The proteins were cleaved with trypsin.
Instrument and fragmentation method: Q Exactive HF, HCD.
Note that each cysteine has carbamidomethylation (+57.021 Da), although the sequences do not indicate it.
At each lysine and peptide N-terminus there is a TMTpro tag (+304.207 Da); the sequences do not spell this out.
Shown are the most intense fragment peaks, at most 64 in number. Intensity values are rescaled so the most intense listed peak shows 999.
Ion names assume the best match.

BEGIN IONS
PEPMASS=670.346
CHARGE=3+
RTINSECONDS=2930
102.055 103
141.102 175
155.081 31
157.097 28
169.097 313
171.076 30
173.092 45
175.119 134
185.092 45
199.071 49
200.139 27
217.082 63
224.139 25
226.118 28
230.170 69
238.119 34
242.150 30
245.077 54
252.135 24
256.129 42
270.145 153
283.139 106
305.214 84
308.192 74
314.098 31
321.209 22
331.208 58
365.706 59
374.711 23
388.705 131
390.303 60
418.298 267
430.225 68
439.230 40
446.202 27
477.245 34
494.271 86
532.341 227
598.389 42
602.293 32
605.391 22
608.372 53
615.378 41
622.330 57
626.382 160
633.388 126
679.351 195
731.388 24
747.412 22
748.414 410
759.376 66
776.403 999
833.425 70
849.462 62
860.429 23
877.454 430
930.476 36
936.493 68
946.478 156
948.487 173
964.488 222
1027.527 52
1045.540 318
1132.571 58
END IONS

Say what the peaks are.
175.119 -> y1; 331.208 -> y3; 494.271 -> y4; 622.330 -> y5; 679.351 -> y6; 776.403 -> y7; 388.705 -> y7++; 439.230 -> y8++; 948.487 -> y9; 1045.540 -> y10; 418.298 -> b1; 532.341 -> b2; 633.388 -> b3; 748.414 -> b4; 877.454 -> b5; 964.488 -> b6; 1132.571 -> b8; 477.245 -> y4-NH3; 759.376 -> y7-NH3; 430.225 -> y8-H2O++; 930.476 -> y9-H2O; 1027.527 -> y10-H2O; 615.378 -> b3-H2O; 731.388 -> b4-NH3; 860.429 -> b5-NH3; 946.478 -> b6-H2O; 390.303 -> a1; 605.391 -> a3; 849.462 -> a5; 936.493 -> a6; 141.102 -> internal PA-CO; 155.081 -> internal PG; 157.097 -> internal GV; 169.097 -> internal PA; 173.092 -> internal AT; 185.092 -> internal SP; 199.071 -> internal TD-H2O; 217.082 -> internal TD; 238.119 -> internal SPA-H2O; 245.077 -> internal DE; 252.135 -> internal PAT-H2O; 256.129 -> internal SPA; 270.145 -> internal PAT; 283.139 -> internal PGQ; 446.202 -> internal PGQY; 602.293 -> internal PGQYGV; 102.055 -> imm. E; 305.214 -> whole tag

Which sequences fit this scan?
{"LNTDESPATPGQYGVR": "99%"}

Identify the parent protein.
Thioredoxin M1, chloroplastic (At1g03680, O48737), residues 130 to 145 (other genes whose proteins hold it: 1).

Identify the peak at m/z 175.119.
At m/z 175.119: y1, corresponding to the last residue (R), charge 1+.

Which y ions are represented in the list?
y1, y3, y4, y5, y6, y7, y8, y9 and y10.